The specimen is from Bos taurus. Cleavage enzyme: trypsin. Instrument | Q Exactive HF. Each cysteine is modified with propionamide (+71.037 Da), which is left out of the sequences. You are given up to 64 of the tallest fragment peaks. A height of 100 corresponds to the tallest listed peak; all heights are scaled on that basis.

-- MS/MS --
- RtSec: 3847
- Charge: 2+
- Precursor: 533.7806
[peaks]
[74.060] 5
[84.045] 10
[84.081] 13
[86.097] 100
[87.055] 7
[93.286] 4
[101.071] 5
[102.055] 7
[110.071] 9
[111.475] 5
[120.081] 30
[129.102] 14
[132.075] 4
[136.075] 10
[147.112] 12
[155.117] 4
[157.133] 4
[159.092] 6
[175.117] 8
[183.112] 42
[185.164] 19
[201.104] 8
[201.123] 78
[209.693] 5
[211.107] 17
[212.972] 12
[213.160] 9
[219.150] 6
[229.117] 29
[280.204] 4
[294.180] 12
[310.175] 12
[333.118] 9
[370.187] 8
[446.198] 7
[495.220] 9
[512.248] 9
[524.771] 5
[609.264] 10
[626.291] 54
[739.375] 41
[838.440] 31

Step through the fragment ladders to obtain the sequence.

Given a precursor m/z of 533.7806 and a charge of 2+, the neutral mass equals 1065.547 Da.

Series: y; read from: C-terminus; start: water plus a proton (19.018):
y1 147.112: +128.094 = K
y2 294.180: +147.068 = F
y(n) 512.248: +218.068 = a gap (could be A + M(+15.99), or M + S, in either order)
y(n) 626.291: +114.043 = N
y(n) 739.375: +113.084 = L/I
y(n) 838.440: +99.065 = V
Last y -> MH+ (whole peptide): 228.11 = a gap (could be D + L/I, or E + V, in either order)

So far the sequence reads [228.11 Da]VLN[218.068 Da]FK, with masses in place of the unread parts. Leu and Ile weigh the same, so both are written L.

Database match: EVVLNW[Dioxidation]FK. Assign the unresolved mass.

EV weighs 228.111, for the gap of 228.11.
W[Dioxidation] weighs 218.069, for the gap of 218.068.
The whole peptide comes to 1065.549 Da, against 1065.547 measured.

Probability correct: 90%
Peak assignments: imm. E-H2O = 84.045, imm. K-NH3 = 84.081, imm. L/I = 86.097, imm. N = 87.055, a1 = 102.055, imm. F = 120.081, y1-H2O = 129.102, y1 = 147.112, imm. W = 159.092, internal-VL-CO = 185.164, a2 = 201.123, b2-H2O = 211.107, internal-VL = 213.160, b2 = 229.117, y2 = 294.180, b3-H2O = 310.175, internal-NW[Dioxidation] = 333.118, y5^2+ = 370.187, internal-LNW[Dioxidation] = 446.198, y3-NH3 = 495.220, y3 = 512.248, p-H2O^2+ = 524.771, y4-NH3 = 609.264, y4 = 626.291, y5 = 739.375, y6 = 838.440